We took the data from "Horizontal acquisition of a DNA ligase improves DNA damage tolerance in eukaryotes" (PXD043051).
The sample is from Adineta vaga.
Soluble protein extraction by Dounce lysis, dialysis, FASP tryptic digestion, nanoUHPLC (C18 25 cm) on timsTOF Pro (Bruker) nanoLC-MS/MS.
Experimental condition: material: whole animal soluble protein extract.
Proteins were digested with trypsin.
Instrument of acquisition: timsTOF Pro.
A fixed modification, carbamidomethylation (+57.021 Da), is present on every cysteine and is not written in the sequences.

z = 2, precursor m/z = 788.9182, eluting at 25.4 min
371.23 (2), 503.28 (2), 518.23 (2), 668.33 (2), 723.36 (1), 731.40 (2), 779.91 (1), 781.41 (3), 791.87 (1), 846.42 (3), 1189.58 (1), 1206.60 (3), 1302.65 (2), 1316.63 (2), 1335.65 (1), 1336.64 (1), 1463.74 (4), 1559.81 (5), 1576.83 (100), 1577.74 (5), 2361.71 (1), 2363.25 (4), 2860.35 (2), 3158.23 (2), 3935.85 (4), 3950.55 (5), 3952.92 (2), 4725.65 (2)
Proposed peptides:
1) IKETMKDVEDLQK - highly likely
Modifications: none | Molecular formula: C67H117N17O24S | Precursor error: +2.6 ppm | Share of listed intensity explained: 75% | Cleavages seen: 7 of 12 | Precursor neutral mass: 1575.822 Da
Fragment assignments:
  503.28 y4
  1206.60 y10
  1335.65 y11 +E
  668.33 y11^2+
  1463.74 y12 +K
  371.23 b3 +IKE
  731.40 b6 +TMK
  1189.58 b10
  1302.65 b11 +L
  723.36 y12-H2O^2+
  779.91 p-H2O^2+
  1576.83 p
  1336.64 y11 isotope